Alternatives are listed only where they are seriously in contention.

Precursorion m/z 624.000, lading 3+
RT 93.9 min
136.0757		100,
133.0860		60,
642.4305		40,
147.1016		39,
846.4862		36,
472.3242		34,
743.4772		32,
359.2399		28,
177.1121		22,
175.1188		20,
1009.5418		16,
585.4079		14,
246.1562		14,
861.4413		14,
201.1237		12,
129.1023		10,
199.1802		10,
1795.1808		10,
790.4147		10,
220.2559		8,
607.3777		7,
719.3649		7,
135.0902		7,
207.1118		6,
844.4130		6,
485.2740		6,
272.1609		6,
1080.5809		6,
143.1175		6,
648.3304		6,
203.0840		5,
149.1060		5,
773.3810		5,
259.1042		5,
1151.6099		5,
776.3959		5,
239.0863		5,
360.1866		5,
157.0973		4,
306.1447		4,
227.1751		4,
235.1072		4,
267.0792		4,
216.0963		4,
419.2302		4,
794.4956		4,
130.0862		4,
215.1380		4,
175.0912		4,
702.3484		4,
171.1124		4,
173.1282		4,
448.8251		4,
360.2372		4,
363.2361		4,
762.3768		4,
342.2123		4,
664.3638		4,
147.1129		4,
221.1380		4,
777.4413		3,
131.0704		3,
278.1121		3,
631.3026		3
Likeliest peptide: VGLTNYAAAYCTGLLLAR
Assignment confidence: secure
PTMs: none
Molecular formula: C84H136N22O24S
Calculated mass: 1868.9819 Da
Protein: Large ribosomal subunit protein uL18 (RPL5, P46777)
Position in protein: 90-107
Residues the ladder does not order: V1-G2, L3-N5
What each peak is:
136.0757		100 <imm Y>,
133.0860		60 <none>,
642.4305		40 <y6>,
147.1016		39 <none>,
846.4862		36 <y8>,
472.3242		34 <y4>,
743.4772		32 <y7>,
359.2399		28 <y3>,
177.1121		22 <none>,
175.1188		20 <y1>,
1009.5418		16 <y9>,
585.4079		14 <y5>,
246.1562		14 <y2>,
861.4413		14 <b9>,
201.1237		12 <none>,
129.1023		10 <a2>,
199.1802		10 <internal LL-CO>,
1795.1808		10 <none>,
790.4147		10 <b8>,
220.2559		8 <none>,
607.3777		7 <none>,
719.3649		7 <b7>,
135.0902		7 <none>,
207.1118		6 <internal YA-CO>,
844.4130		6 <b9-NH3>,
485.2740		6 <b5>,
272.1609		6 <internal GLT>,
1080.5809		6 <y10>,
143.1175		6 <internal GL-CO>,
648.3304		6 <b6>,
203.0840		5 <none>,
149.1060		5 <none>,
773.3810		5 <b8-NH3>,
259.1042		5 <none>,
1151.6099		5 <y11>,
776.3959		5 <none>,
239.0863		5 <internal YC-CO>,
360.1866		5 <none>,
157.0973		4 <b2>,
306.1447		4 <internal YAA>,
227.1751		4 <internal LL>,
235.1072		4 <internal YA>,
267.0792		4 <internal YC>,
216.0963		4 <internal TN>,
419.2302		4 <none>,
794.4956		4 <none>,
130.0862		4 <none>,
215.1380		4 <internal LT>,
175.0912		4 <none>,
702.3484		4 <b7-NH3>,
171.1124		4 <internal GL>,
173.1282		4 <none>,
448.8251		4 <none>,
360.2372		4 <none>,
363.2361		4 <y7-H2O 2+>,
762.3768		4 <none>,
342.2123		4 <y3-NH3>,
664.3638		4 <none>,
147.1129		4 <none>,
221.1380		4 <none>,
777.4413		3 <none>,
131.0704		3 <none>,
278.1121		3 <internal NY>,
631.3026		3 <b6-NH3>

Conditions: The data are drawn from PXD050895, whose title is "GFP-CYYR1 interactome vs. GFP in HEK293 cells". This sample is of Homo sapiens origin. The digesting enzyme was trypsin. Fragment spectra were generated by HCD and measured on Q Exactive HF-X.